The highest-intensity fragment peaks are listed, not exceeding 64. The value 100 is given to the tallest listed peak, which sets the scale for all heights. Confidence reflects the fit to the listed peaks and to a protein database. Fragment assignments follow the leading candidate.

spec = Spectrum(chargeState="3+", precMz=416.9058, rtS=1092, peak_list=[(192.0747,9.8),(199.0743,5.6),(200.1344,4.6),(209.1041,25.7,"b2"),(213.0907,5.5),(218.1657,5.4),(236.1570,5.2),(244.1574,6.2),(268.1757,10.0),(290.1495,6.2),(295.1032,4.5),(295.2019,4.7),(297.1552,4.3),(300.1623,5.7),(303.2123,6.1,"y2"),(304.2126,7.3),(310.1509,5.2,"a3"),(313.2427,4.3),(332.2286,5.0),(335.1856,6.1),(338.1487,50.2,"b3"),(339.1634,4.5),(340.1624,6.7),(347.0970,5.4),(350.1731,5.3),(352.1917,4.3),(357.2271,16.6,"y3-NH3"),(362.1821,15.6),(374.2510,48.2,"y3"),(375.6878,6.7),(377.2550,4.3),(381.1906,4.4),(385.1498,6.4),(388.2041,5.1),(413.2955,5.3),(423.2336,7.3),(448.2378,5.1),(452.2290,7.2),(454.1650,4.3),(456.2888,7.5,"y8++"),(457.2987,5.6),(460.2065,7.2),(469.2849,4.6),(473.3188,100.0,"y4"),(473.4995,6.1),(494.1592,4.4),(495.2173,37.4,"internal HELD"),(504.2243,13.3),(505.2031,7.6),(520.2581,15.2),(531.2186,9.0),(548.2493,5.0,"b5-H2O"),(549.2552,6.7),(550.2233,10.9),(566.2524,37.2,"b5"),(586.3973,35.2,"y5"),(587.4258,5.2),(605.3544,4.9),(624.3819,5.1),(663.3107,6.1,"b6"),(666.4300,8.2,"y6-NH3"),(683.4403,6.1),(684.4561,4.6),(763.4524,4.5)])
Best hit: AHELDPIVAKR
Estimated confidence: 99%
Could also be: none
Formula: C55H93N17O16
Calculated monoisotopic mass: 1247.6986 Da
Cleavages seen: 7 of 10
From protein: Galactokinase (galK, P0A6T4)
Location: 254-264
Termini: one end was not made by the enzyme
Order taken from the database: A1-H2, L4-D5, K10-R11

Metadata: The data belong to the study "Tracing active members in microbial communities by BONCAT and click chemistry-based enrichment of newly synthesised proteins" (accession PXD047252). Species listed for the study: Saccharomyces cerevisiae and Escherichia coli str. K-12 substr. W3110. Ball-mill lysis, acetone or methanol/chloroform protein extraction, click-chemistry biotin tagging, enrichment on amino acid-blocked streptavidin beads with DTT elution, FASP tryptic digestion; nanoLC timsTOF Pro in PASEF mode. Experimental condition: extract: newly synthesised protein eluate (amino acid-blocked streptavidin beads). Cleavage enzyme: trypsin. Acquired on Bruker Daltonics timsTOF series.